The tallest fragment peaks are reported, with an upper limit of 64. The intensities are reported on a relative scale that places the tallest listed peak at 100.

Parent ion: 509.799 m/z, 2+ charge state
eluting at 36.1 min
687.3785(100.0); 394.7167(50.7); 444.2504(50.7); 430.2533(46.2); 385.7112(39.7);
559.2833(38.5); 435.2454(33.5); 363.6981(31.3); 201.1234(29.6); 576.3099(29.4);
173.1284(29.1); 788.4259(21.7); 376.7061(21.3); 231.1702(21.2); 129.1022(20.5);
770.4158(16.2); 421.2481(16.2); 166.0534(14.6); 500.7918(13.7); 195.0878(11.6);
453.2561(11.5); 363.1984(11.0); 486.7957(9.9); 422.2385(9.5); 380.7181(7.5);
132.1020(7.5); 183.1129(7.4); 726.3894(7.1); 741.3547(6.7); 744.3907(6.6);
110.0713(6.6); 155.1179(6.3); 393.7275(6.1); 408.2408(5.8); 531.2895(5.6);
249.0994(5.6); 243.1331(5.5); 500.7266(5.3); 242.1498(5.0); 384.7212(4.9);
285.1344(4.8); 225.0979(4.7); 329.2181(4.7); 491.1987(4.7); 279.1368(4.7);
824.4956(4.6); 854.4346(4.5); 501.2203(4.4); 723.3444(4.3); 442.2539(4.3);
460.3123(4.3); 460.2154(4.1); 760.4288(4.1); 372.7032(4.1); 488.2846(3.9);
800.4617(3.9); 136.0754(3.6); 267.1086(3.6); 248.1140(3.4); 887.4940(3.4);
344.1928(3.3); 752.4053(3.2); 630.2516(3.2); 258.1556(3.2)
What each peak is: y1 (132.1020), y2 (231.1702), y4 (460.3123), b2 (258.1556), b4 (460.2154), b5 (559.2833), b6 (687.3785), b6 2+ (344.1928), b7 (788.4259), b7 2+ (394.7167), b8 (887.4940), b8 2+ (444.2504), b7-H2O (770.4158), b7-H2O 2+ (385.7112), b8-H2O 2+ (435.2454), a5 (531.2895), a7 (760.4288), parent-H2O 2+ (500.7918), internal TV-CO (173.1284), internal TV-H2O (183.1129), internal TV (201.1234), internal VKT (329.2181)
What it could be:
1) TRDSVKTVL: 0.99
Modifications: none | Elemental formula: C43H79N13O15 | Share of listed intensity explained: 56% | Backbone bonds with an ion: 6 of 8 | Protein match: Nucleoporin NUP188 (NUP188, Q5SRE5) | Protein positions: 104-112 | Protein's organism: Homo sapiens | Neutral mass: 1017.583 Da | Order taken from the database: T1-R2, D3-S4

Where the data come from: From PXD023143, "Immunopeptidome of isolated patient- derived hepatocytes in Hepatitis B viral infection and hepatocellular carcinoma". The sample derives from Homo sapiens. Experimental condition: extract: HLA-I bound peptides (immunoprecipitation). The samples were not digested with a protease. Fragmentation was carried out by HCD, with Orbitrap Fusion Lumos as the instrument.